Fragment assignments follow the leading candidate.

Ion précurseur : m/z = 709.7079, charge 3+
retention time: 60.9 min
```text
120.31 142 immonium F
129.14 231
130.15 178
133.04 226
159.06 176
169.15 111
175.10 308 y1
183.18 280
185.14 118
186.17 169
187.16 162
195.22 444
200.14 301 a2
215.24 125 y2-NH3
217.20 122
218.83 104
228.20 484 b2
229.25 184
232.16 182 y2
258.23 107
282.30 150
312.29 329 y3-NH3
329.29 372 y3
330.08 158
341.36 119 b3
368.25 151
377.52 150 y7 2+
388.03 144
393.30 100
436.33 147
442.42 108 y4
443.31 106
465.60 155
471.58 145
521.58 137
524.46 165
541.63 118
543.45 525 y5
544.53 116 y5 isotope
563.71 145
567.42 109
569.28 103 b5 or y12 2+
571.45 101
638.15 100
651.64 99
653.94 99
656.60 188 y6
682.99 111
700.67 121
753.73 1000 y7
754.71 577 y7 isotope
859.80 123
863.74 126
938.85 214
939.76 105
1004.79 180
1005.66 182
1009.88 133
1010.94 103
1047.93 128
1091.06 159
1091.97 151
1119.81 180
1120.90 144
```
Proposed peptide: INIVENC(cam)FGAAGQPLTIPGR, probability 0.99
Modifications: carbamidomethylation on C7 | Calculated monoisotopic mass: 2126.0943 Da | Share of listed intensity explained: 42% | Bonds covered: 9 of 19 | Species: Sus scrofa | Residues the ladder does not order: I1-N2, V4-Q13

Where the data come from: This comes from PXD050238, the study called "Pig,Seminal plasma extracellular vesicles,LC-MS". The material is from Sus scrofa domesticus. Extracellular vesicles isolated from seminal plasma by differential ultracentrifugation and 0.22 µm filtration; lysed in 8 M urea, reduced, alkylated, trypsin-digested by FASP; C18 nano-LC with 12-step separation on Orbitrap Fusion, data-dependent MS/MS. Sample details: strain: Yorkshire; material: seminal plasma extracellular vesicles; extract: ultracentrifugation-isolated vesicles, urea lysis, FASP trypsin digest. Proteins were proteolysed with trypsin. Fragment spectra were generated by HCD and measured on Orbitrap Fusion. Low-resolution MS/MS; allow 0.5 m/z on fragment masses.